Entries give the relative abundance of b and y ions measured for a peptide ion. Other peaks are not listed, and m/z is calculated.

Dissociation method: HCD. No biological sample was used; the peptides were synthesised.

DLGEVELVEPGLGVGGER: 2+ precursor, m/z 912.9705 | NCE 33
175.119 645 y1
229.118 2769 b2
286.140 2810 b3
304.162 74 y2
361.183 162 y3
415.182 3333 b4
418.204 823 y4
421.230 141 y9^2
514.251 1038 b5
517.273 239 y5
535.285 81 y11^2
574.294 912 y6
643.293 1285 b6
687.378 217 y7
744.400 478 y8
756.377 970 b7
841.453 10000 y9
855.446 274 b8
855.457 274 y17^2
970.495 4558 y10
984.488 59 b9
1069.564 3469 y11
1182.648 1877 y12
1311.690 1729 y13
1410.759 449 y14

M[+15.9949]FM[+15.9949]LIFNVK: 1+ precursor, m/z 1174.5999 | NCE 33
147.113 514 y1
246.181 1020 y2
295.111 3684 b2
360.224 3357 y3
442.146 9526 b3
507.293 10000 y4
555.231 6934 b4
620.377 3323 y5
668.315 3025 b5
733.461 1820 y6
815.383 682 b6
880.496 507 y7
929.426 399 b7
1027.564 423 y8
1028.494 983 b8

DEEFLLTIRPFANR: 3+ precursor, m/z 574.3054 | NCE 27
175.119 113 y1
245.077 2979 b2
302.664 32 y5^2
374.119 1638 b3
380.714 298 y6^2
437.256 485 y7^2
487.780 2649 y8^2
521.188 468 b4
544.322 4727 y9^2
600.864 5444 y10^2
604.320 589 y5
634.272 183 b5
674.398 7954 y11^2
738.920 10000 y12^2
747.356 57 b6
803.441 92 y13^2
873.505 77 y7

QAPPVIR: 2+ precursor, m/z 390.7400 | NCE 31
175.119 1226 y1
200.103 526 b2
242.666 1301 y4^2
288.203 482 y2
291.192 6538 y5^2
297.156 132 b3
387.271 612 y3
484.324 6670 y4
581.377 10000 y5
652.414 378 y6

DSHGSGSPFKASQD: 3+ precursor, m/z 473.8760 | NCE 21
134.045 3950 y1
203.066 58 b2
262.103 322 y2
271.104 74 b6^2
314.620 2146 b7^2
363.146 1936 b8^2
396.698 9536 y7^2
397.147 189 b4
436.680 194 b9^2
440.214 115 y8^2
484.179 417 b5
500.728 171 b10^2
536.246 936 b11^2
541.200 1326 b6
548.267 1283 y5
579.762 2251 b12^2
628.232 10000 b7
643.792 3049 b13^2
695.336 1368 y6
792.389 1693 y7
872.353 834 b9

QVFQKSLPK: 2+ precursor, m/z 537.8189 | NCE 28
147.113 7661 y1
228.134 2871 b2
244.166 10000 y2
357.250 338 y3
375.203 507 b3
444.282 1639 y4
464.766 457 b8^2
473.790 1296 y8^2
503.261 352 b4
572.377 2062 y5
700.435 1064 y6
718.388 427 b6
831.472 1342 b7